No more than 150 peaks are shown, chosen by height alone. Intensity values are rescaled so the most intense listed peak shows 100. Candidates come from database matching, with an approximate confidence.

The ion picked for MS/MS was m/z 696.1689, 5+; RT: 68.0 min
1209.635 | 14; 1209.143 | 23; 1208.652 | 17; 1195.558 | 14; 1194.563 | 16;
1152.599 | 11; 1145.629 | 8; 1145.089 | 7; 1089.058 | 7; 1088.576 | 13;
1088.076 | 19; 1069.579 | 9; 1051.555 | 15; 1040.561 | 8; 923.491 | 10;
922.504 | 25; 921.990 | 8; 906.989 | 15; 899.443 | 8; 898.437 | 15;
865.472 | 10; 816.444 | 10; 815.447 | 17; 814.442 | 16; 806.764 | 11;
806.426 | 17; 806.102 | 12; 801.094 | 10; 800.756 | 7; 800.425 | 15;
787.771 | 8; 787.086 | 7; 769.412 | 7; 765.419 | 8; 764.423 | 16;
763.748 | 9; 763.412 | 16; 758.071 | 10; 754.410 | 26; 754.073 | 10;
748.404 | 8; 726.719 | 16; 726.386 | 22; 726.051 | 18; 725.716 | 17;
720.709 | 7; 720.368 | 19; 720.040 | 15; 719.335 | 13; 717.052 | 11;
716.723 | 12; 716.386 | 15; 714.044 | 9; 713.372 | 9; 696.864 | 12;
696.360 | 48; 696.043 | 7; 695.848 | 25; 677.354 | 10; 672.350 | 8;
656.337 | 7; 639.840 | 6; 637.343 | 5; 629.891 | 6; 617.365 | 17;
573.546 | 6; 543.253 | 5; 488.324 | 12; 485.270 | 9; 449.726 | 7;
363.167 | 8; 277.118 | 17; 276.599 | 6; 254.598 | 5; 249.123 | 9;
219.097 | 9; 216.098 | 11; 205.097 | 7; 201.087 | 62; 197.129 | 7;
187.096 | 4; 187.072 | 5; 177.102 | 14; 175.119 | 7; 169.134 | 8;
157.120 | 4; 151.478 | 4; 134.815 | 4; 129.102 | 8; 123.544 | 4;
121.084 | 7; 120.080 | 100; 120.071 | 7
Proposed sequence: QREELGQGLQGVEQKVQSLQATFGTFESILR (fairly confident, 90%)
Elemental formula: C151H246N44O50
Monoisotopic mass: 3475.8059 Da
Protein match: Cytoskeleton-associated protein 4 (CKAP4, Q07065)
Location: 147-177
Taxon: Homo sapiens
Precursor neutral mass: 3475.808 Da
Residues whose order the peaks leave open: Q1-E4, Q7-G8, L9-T22, T25-F26, S28-L30
Fragment matches: 120.080 immonium F, 121.084 immonium F isotope, 175.119 y1, 449.726 b8++, 485.270 VEQK internal, 488.324 y4, 543.253 b4, 617.365 y5, 639.840 b12-NH3++, 656.337 b5, 713.372 b6, 865.472 y7, 898.437 b8, 899.443 b8 isotope, 922.504 y8, 1051.555 y9-H2O, 1069.579 y9, 1145.089 b21-H2O++, 1152.599 y10-H2O

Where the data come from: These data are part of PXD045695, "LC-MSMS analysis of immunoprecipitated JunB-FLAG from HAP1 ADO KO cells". The analysed material came from Homo sapiens. Recorded for this sample: strain: HAP1; material: cells; genotype: ADO knockout, transfected with JUNB-FLAG plasmid; health: chronic myelogenous leukemia derived cell line; treatment: non-targeting control siRNA; dose: 25 nM siRNA; medium: IMDM; extract: JUNB-FLAG immunoprecipitation (Flag-Trap), Arg-C digest. Fragmentation by HCD; spectra measured on Orbitrap Eclipse.